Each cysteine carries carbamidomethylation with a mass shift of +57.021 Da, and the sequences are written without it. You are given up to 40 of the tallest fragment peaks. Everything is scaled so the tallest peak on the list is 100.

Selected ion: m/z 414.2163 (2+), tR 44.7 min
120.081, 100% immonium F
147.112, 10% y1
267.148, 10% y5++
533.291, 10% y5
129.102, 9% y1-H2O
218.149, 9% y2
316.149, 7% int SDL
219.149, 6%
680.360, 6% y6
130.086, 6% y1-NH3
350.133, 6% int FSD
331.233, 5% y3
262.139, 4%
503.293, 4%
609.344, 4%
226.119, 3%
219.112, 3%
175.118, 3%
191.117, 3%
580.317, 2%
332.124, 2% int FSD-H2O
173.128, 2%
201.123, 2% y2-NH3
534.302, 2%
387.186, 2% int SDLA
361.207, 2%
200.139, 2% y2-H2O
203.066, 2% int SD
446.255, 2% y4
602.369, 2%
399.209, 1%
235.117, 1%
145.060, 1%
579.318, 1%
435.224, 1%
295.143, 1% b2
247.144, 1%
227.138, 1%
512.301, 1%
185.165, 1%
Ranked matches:
  FFSDLAK: 0.99
Calculated monoisotopic mass: 826.4225 Da; Precursor error: -5.4 ppm; Share of listed intensity explained: 79%; Bond coverage: 6 of 6; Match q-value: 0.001; Organism: Mus musculus; Stretches of unproven order: none

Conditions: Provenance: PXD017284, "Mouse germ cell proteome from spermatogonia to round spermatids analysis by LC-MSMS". Organism(s): Mus musculus. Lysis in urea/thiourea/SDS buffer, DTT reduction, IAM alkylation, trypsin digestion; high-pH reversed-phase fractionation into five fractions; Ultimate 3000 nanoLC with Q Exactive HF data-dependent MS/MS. Recorded for this sample: material: male germ cells; fraction: fraction 4. Proteins were digested with trypsin. Fragmentation was carried out by HCD, with Q Exactive HF as the instrument.